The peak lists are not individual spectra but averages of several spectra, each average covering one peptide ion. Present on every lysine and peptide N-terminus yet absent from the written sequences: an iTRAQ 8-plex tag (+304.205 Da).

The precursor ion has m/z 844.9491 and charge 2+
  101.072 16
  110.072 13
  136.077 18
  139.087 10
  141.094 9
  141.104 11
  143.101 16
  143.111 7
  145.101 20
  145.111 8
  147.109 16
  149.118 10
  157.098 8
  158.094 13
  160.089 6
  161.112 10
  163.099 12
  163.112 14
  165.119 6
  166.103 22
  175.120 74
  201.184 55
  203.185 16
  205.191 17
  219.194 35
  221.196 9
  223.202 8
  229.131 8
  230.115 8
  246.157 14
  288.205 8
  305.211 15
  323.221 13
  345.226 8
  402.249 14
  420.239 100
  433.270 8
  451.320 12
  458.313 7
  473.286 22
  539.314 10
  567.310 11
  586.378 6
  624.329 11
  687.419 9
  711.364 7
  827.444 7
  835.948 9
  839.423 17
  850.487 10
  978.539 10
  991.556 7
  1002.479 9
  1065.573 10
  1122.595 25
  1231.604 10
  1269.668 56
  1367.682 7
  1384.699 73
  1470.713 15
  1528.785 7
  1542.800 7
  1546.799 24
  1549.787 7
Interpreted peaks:
175.12 y1
246.16 y2
345.23 y3
458.31 y4
586.38 y5
687.42 y6
850.49 y7
978.54 y8
1065.57 y9
1122.60 y10
1269.67 y11
420.24 b1
567.31 b2
624.33 b3
711.36 b4
839.42 b5
1002.48 b6
1231.60 b8
158.09 y1-NH3
229.13 y2-NH3
539.31 a2
835.95 parent-H2O²⁺
230.12 internal TQ
101.07 immonium Q
136.08 immonium Y
305.21 cleaved tag
Proposed peptides:
  DFGSQYTQLVAR: 99%
Modified residues: only the fixed ones
Molecular formula: C68[13C]7H117N20[15N]O23
Backbone bonds with an ion: 11 of 11
Source protein: GMP synthase [glutamine-hydrolyzing] (guaA, P04079)
Residues: 14-25
Order not fixed by the main ion series: none

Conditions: Sample species: Escherichia coli. The data were collected using HCD fragmentation.